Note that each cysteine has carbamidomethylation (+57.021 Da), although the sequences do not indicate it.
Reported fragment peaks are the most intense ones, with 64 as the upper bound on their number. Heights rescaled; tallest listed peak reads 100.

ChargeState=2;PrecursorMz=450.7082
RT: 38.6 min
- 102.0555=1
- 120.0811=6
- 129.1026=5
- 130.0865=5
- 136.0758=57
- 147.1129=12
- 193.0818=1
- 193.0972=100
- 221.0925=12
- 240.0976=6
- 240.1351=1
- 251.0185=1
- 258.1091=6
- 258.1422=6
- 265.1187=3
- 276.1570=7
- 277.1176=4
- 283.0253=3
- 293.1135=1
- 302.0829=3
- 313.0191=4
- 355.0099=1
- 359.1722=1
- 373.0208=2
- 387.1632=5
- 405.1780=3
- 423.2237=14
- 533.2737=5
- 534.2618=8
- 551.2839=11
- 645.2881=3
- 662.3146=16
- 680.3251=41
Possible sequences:
1) GYEQFEK (prob. 99%)
Modifications: none | Theoretical neutral mass: 899.4025 Da | Precursor mass error: -0.7 ppm | Bonds covered: 5 of 6 | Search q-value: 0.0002
Assigned peaks: y1 +K (147.1129); y2 +E (276.1570); y3 +F (423.2237); y4 +Q (551.2839); y5 +E (680.3251); b2 +GY (221.0925); y1-H2O (129.1026); y1-NH3 (130.0865); y2-H2O (258.1422); y4-H2O (533.2737); y4-NH3 (534.2618); y5-H2O (662.3146); a2 (193.0972); int(EQ-H2O) (240.0976); int(EQ) (258.1091); int(YE-CO) (265.1187); int(FE) (277.1176); int(YE) (293.1135); int(EQF) (405.1780); immonium E (102.0555); immonium F (120.0811); immonium Y (136.0758)

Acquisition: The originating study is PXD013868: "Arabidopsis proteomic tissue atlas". The sample was sourced from Arabidopsis thaliana. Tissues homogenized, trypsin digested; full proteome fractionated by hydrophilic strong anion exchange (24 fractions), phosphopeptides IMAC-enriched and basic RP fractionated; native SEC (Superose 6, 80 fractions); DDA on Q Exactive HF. Sample conditions: strain: Columbia-0; genotype: wild type. Digested with trypsin. Instrument and fragmentation method: Q Exactive HF, HCD.